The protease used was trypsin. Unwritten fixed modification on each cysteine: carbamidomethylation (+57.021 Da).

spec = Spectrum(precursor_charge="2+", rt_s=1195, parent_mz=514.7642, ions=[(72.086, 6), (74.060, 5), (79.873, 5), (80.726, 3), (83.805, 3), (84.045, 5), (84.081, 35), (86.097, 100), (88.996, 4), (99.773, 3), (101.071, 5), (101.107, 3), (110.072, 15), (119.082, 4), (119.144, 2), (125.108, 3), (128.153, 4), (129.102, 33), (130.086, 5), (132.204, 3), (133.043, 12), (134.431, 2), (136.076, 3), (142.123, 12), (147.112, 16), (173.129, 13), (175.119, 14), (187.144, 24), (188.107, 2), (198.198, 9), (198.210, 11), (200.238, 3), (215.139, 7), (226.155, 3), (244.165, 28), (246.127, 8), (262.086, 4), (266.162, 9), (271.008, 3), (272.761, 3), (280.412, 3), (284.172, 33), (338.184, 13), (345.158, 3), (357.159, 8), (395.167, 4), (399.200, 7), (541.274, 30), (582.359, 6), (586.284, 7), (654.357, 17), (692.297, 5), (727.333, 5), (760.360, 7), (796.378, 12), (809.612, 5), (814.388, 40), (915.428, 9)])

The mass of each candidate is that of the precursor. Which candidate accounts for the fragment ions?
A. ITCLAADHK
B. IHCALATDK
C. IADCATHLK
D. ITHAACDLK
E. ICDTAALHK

ITCLAADHK, option A.

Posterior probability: 99%
Peak annotations: 74.060 = imm(T) | 84.081 = imm(K-NH3) | 86.097 = imm(L/I) | 101.107 = imm(K) | 110.072 = imm(H) | 129.102 = y1-H2O | 130.086 = y1-NH3 | 133.043 = imm(C(cam)) | 147.112 = y1 | 187.144 = a2 | 215.139 = b2 | 262.086 = internal-TC | 266.162 = y2-H2O | 284.172 = y2 | 345.158 = internal-CLA | 357.159 = b3-H2O | 395.167 = internal-AADH | 399.200 = y3 | 541.274 = y5 | 654.357 = y6 | 796.378 = y7-H2O | 814.388 = y7 | 915.428 = y8